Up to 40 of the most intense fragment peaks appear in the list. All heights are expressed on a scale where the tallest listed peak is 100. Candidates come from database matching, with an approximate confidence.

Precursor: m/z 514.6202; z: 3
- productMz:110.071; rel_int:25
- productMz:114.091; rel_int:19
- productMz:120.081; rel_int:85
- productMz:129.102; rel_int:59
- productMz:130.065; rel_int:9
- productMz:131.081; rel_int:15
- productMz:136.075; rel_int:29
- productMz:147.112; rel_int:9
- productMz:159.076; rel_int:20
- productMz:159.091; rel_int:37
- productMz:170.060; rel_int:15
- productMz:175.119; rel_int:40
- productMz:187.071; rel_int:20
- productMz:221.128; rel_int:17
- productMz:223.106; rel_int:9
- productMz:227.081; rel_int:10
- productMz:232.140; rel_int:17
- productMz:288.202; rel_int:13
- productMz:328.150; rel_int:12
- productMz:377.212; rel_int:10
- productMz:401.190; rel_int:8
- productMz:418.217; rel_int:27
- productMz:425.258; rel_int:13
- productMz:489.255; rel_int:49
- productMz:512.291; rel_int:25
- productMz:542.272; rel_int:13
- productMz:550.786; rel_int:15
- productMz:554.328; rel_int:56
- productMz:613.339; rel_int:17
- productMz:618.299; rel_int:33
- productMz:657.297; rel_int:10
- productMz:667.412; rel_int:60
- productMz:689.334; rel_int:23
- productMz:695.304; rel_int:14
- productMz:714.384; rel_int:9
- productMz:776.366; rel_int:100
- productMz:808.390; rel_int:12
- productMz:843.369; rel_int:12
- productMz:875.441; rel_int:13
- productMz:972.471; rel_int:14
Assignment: KPVTQIVSAEAWGR
Match confidence: confident
PTMs: none | Theoretical neutral mass: 1540.8362 Da | Share of listed intensity explained: 50% | Bond coverage: 9 of 13 | Observed mass: 1540.839 Da | Stretches of unproven order: K1-Q5
Ions assigned: 175.119 (y1+); 232.140 (y2+); 418.217 (y3+); 489.255 (y4+); 618.299 (y5+); 689.334 (y6+); 776.366 (y7+); 875.441 (y8+); 554.328 (b5+); 667.412 (b6+); 401.190 (y3-NH3+); 131.081 (internal SA-CO); 159.076 (internal SA); 159.091 (imm W)

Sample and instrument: The sample under study is from Homo sapiens. How were the ions fragmented? By HCD.